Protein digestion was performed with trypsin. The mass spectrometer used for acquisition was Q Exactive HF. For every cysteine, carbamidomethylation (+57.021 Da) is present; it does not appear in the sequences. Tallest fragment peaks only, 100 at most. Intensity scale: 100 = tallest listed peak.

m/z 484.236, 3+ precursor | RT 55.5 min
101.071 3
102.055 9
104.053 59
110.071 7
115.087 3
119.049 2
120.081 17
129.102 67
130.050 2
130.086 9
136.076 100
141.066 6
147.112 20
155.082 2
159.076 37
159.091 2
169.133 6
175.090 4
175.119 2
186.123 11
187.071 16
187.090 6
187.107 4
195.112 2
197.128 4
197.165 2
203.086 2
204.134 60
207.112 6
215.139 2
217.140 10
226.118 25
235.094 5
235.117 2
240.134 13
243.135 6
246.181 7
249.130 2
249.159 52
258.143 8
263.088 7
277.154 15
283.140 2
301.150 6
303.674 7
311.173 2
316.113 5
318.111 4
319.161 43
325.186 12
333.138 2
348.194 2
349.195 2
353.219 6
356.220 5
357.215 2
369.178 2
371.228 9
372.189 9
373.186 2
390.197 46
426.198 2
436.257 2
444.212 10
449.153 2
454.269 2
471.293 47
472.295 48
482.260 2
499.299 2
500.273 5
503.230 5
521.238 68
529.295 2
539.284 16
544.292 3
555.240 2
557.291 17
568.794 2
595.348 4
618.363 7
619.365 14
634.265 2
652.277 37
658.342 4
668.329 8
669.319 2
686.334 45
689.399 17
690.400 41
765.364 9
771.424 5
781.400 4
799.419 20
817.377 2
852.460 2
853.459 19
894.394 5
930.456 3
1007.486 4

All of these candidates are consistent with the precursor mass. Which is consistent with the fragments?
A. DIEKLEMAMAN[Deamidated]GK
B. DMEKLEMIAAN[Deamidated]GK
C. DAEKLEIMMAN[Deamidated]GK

C
Ion types: b and y; matched: 7 for A, 5 for B and 16 for C.

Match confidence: very high, 99%
Fragment matches: y1 +K = 147.11, y2 +G = 204.13, y3 +N[Deamidated] = 319.16, y4 +A = 390.20, y5 +M = 521.24, y6 +M = 652.28, y7 +I = 765.36, y9 +LE = 1007.49, y12^2 +AEK = 668.33, b2 +DA = 187.07, b3 +E = 316.11, b4 +K = 444.21, b5 +L = 557.29, b6 +E = 686.33, b7 +I = 799.42, b8 +M = 930.46, y1-H2O = 129.10, y1-NH3 = 130.09, y2-H2O = 186.12, y2-NH3 = 187.11, y3-H2O = 301.15, y4-H2O = 372.19, y4-NH3^2 = 187.09, b4-H2O = 426.20, b5-H2O = 539.28, b7-H2O = 781.40, a2 = 159.08, a5 = 529.30, a6 = 658.34, a7 = 771.42, MA-CO internal = 175.09, MA internal = 203.09, LE-CO internal = 215.14, MM-CO internal = 235.09, EK-H2O internal = 240.13, LE internal = 243.14, EK internal = 258.14, MM internal = 263.09, MAN[Deamidated] internal = 318.11, EKL-H2O internal = 353.22, LEI internal = 356.22, EKL internal = 371.23, MMAN[Deamidated] internal = 449.15, EKLE internal = 500.27, imm(E) = 102.06, imm(M) = 104.05